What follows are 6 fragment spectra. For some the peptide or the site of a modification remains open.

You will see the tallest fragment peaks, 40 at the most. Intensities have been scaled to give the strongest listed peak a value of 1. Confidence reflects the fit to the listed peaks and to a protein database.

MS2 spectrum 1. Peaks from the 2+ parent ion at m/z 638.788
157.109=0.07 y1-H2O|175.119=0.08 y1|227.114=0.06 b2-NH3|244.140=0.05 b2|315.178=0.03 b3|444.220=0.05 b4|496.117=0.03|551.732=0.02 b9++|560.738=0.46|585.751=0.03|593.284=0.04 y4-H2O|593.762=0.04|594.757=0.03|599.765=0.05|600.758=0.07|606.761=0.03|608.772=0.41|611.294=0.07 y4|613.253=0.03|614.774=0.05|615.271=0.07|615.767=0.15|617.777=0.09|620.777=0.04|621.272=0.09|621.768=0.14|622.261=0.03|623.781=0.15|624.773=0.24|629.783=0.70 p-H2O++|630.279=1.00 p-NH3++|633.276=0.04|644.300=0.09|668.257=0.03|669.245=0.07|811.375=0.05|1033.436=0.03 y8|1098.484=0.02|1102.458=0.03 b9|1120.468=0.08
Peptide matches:
  SRAEAESWYR, carrying a sodium ion in place of a proton (+21.982 Da) at an undetermined site [65%]
  anything else [35%]
Precursor neutral mass: 1275.561 Da

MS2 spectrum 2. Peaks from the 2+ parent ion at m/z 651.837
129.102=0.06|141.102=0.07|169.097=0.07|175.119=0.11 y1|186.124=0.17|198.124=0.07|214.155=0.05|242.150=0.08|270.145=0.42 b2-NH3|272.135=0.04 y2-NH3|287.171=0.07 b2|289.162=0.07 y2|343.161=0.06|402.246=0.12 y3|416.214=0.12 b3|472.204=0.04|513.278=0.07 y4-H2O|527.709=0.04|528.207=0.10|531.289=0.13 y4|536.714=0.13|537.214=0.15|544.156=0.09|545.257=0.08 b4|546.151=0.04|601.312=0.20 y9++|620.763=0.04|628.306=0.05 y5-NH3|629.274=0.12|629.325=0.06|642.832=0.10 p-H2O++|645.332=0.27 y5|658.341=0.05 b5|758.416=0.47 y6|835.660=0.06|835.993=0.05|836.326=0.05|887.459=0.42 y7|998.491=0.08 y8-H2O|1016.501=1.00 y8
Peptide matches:
  TK[+57.0215]EEINELNR [70%]
  anything else [30%]
Precursor neutral mass: 1301.659 Da

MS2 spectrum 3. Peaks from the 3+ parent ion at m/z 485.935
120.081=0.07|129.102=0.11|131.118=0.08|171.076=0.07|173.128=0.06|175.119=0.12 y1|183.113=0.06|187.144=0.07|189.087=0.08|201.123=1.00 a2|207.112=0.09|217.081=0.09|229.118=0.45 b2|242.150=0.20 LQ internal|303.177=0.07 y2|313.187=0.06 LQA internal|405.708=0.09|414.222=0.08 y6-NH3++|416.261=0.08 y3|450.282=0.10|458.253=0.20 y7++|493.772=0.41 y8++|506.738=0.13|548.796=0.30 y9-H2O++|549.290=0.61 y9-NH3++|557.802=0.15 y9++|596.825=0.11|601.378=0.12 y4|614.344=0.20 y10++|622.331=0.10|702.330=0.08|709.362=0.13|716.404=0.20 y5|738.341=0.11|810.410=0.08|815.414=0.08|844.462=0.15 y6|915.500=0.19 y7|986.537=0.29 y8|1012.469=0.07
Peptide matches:
  DLLQAAQDK[+57.0215]LQR [90%]
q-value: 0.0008 | Precursor neutral mass: 1454.783 Da | Residues the ladder does not order: D1-L2

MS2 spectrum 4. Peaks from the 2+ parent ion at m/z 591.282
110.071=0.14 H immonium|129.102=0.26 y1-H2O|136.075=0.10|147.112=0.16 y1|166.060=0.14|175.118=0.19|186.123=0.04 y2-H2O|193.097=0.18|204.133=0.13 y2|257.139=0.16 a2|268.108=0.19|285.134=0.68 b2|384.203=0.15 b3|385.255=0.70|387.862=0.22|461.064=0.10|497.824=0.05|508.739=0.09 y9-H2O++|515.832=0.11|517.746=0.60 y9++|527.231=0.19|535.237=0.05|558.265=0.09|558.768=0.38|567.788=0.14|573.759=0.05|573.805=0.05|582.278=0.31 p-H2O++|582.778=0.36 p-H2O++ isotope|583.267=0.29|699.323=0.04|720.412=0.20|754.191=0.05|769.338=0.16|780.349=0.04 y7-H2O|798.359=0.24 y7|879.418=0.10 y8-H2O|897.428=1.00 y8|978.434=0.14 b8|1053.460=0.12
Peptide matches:
  FHVEEEGKGK with a sodium ion in place of a proton (+21.982 Da); the site is not settled [90%]
Precursor neutral mass: 1180.549 Da

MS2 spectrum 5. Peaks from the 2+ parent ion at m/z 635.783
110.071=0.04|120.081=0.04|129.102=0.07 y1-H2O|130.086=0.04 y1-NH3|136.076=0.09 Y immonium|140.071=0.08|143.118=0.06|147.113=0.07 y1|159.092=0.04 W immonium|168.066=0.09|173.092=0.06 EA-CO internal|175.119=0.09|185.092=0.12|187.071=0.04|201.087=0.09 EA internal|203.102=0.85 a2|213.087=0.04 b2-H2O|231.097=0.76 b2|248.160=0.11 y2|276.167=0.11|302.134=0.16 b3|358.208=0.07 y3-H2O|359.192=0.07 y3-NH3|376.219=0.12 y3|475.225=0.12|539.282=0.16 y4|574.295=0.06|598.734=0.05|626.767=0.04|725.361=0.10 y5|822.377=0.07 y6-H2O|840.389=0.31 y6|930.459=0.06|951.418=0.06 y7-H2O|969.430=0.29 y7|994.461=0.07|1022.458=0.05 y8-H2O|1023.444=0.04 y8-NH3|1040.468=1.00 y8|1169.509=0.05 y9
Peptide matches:
  TEAES[+27.9949]WYQTK [90%]
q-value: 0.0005 | Precursor neutral mass: 1269.551 Da | Residues the ladder does not order: none

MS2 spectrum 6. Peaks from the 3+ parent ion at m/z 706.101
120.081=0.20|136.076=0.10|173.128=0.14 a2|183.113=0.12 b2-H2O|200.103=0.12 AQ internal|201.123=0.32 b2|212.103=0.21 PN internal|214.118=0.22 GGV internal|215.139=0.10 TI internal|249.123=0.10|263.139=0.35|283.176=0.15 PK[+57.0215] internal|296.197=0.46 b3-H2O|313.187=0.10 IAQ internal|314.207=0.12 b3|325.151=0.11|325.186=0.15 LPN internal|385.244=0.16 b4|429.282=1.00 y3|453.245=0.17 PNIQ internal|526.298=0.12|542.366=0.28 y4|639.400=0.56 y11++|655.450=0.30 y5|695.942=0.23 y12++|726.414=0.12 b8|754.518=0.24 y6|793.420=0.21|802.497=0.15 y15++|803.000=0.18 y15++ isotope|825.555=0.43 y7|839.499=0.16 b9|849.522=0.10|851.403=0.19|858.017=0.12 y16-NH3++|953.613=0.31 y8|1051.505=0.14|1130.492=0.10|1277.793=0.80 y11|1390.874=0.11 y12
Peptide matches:
  VTIAQGGVLPNIQAVLLPK[+57.0215]K [70%]
  anything else [30%]
Precursor neutral mass: 2115.281 Da

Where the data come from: The sample comes from Homo sapiens. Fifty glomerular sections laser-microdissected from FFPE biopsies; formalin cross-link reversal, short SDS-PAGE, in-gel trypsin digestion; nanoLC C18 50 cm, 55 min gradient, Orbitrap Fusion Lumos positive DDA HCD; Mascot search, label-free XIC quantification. Proteolysis was carried out with trypsin. The mass spectrometer was Orbitrap Fusion Lumos.